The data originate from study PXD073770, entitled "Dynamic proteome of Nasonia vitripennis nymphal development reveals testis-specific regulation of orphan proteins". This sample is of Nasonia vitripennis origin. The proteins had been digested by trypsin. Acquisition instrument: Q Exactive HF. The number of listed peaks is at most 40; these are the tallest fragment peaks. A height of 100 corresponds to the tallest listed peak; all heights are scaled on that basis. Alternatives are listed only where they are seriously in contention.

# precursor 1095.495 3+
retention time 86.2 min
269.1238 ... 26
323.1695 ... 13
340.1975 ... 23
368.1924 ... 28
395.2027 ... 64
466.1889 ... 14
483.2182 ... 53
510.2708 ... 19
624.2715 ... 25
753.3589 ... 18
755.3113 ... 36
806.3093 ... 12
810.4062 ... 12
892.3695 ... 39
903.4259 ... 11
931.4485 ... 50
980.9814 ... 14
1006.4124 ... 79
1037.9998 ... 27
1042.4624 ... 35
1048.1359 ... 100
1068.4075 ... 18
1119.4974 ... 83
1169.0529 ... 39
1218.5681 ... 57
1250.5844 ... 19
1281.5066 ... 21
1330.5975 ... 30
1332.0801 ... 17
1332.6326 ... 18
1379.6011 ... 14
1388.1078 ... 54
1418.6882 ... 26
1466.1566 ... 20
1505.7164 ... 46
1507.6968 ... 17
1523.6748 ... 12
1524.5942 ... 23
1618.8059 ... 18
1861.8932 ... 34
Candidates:
1. AAPNGVDC(cam)YFDNVGGEISSLVINHMNDYGR (prob. 99%)
Modifications: carbamidomethylation on C8
Calculated mass: 3283.4663 Da
Explained intensity: 81%
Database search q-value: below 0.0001
Source protein: Prostaglandin reductase 1 (A0A7M7PUE7)
Species: Nasonia vitripennis
Neutral mass: 3283.463 Da
Order not shown by the fragments: P3-N4, G5-V6, F10-D11, G14-E16, S19-L20, Y28-R30
Annotation: 269.12 PNG internal; 368.19 PNGV internal; 395.20 y3; 483.22 PNGVD internal; 510.27 b6; 624.27 y5; 753.36 y13^2; 755.31 y6; 892.37 y7; 931.45 y17^2; 980.98 y18^2; 1006.41 y8; 1038.00 y19^2; 1048.14 y28^3; 1119.50 y9; 1169.05 y21^2; 1218.57 y10; 1250.58 y22^2; 1330.60 y23^2; 1379.60 b26-NH3^2; 1388.11 b26^2; 1418.69 y12; 1466.16 y26^2; 1505.72 y13; 1618.81 y14; 1861.89 y17